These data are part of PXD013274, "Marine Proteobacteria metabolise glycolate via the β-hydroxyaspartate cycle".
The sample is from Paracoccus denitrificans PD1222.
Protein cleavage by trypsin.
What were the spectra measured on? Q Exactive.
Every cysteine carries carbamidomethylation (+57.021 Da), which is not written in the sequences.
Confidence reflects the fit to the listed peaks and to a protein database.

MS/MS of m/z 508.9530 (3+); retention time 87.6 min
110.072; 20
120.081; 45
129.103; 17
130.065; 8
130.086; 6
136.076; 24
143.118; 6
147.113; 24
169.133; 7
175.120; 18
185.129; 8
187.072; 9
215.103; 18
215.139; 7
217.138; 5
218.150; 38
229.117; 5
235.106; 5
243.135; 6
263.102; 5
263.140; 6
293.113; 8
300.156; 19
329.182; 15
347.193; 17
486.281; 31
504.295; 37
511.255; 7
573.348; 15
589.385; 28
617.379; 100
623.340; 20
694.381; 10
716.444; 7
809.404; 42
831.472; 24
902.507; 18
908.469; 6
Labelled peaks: y1 (147.113), y2 (218.150), y3 (347.193), y5 (623.340), y6 (694.381), y7 (809.404), y8 (908.469), b4 (504.295), b5 (617.379), b6 (716.444), b7 (831.472), b8 (902.507), y1-18 (129.103), y1-17 (130.086), y3-18 (329.182), b4-18 (486.281), a5 (589.385), internal-AL (185.129), internal-DA (187.072), internal-VD (215.103), internal-TL (215.139), internal-YE (293.113), internal-DAL (300.156), immonium F (120.081), immonium Y (136.076)
Sequences that fit:
  RFVTLVDALYEAK [firm, 99%]
Modifications: none; Molecular formula: C71H113N17O20; Precursor error: +1.6 ppm; Bond coverage: 8 of 12; Taxon: Paracoccus denitrificans; Observed mass: 1523.837 Da